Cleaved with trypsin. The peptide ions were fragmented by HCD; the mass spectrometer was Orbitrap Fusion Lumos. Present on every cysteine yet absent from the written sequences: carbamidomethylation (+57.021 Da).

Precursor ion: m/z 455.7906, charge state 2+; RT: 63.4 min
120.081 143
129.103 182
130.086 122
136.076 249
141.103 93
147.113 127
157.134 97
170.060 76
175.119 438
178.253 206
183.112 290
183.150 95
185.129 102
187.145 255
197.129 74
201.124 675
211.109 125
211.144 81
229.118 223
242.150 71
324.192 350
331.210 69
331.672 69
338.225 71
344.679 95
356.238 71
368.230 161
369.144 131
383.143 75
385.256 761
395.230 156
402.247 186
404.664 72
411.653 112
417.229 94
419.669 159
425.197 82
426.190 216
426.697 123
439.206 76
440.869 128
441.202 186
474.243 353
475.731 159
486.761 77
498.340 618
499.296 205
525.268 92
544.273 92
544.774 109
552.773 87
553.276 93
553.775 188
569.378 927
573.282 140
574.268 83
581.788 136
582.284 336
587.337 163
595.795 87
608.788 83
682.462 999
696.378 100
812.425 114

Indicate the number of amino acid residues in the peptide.
8 residues in total.

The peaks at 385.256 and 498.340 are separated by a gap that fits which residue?
They sit 113.084 apart, and that matches leucine or isoleucine (L/I) (residue mass 113.084).

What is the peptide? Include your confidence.
EVLALPLR (confidence 0.99)

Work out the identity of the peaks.
157.134 internal-LA-CO | 175.119 y1 | 183.150 internal-LP-CO | 185.129 internal-LA | 201.124 a2 | 211.109 b2-H2O | 211.144 internal-LP | 229.118 b2 | 324.192 b3-H2O | 368.230 y3-NH3 | 385.256 y3 | 395.230 b4-H2O | 498.340 y4 | 569.378 y5 | 682.462 y6